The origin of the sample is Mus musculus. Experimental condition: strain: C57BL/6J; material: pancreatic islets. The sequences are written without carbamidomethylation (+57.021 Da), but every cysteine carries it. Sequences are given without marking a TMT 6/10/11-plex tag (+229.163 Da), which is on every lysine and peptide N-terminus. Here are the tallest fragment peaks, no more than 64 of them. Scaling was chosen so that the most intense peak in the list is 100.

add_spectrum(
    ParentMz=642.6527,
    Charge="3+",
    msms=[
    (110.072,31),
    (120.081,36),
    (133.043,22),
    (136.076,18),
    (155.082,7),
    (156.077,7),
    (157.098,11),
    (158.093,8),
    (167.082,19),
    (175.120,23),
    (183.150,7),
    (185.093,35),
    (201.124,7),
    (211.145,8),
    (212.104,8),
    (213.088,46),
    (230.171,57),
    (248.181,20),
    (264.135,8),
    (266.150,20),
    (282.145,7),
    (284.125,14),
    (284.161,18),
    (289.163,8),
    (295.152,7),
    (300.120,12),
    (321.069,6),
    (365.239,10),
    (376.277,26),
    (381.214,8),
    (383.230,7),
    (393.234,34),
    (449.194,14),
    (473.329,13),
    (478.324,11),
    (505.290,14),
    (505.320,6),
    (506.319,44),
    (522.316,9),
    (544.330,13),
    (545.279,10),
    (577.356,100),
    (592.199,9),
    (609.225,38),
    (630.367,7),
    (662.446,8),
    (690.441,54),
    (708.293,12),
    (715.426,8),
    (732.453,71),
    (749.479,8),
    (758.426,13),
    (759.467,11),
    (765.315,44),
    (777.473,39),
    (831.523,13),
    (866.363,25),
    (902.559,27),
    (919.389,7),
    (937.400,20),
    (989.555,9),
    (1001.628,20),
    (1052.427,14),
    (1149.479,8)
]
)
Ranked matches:
1. YIALSPN[Deamidated]ATGVCCGGR	0.99
Mods: deamidation on N7
Calculated mass: 1924.9338 Da
Bond coverage: 14 of 15
Source protein: Usherin (Ush2A, Q2QI47)
Measured neutral mass: 1924.936 Da
Fragment ions:
| m/z | ion |
|---|---|
| 133.043 | immonium C(cam) |
| 136.076 | immonium Y |
| 157.098 | int(GV) |
| 158.093 | y1-NH3 |
| 167.082 | int(SP-H2O) |
| 175.120 | y1 |
| 185.093 | int(SP) |
| 201.124 | int(LS) |
| 213.088 | int(PN[Deamidated]) |
| 230.171 | whole tag |
| 284.125 | int(PN[Deamidated]A) |
| 289.163 | y3 |
| 300.120 | int(SPN[Deamidated]) |
| 321.069 | int(CC) |
| 365.239 | a1 |
| 393.234 | b1 |
| 449.194 | y4 |
| 478.324 | a2 |
| 506.319 | b2 |
| 577.356 | b3 |
| 592.199 | y5-NH3 |
| 609.225 | y5 |
| 662.446 | a4 |
| 690.441 | b4 |
| 708.293 | y6 |
| 749.479 | a5 |
| 759.467 | b5-H2O |
| 765.315 | y7 |
| 777.473 | b5 |
| 866.363 | y8 |
| 919.389 | y9-H2O |
| 937.400 | y9 |
| 989.555 | b7 |
| 1052.427 | y10 |
| 1149.479 | y11 |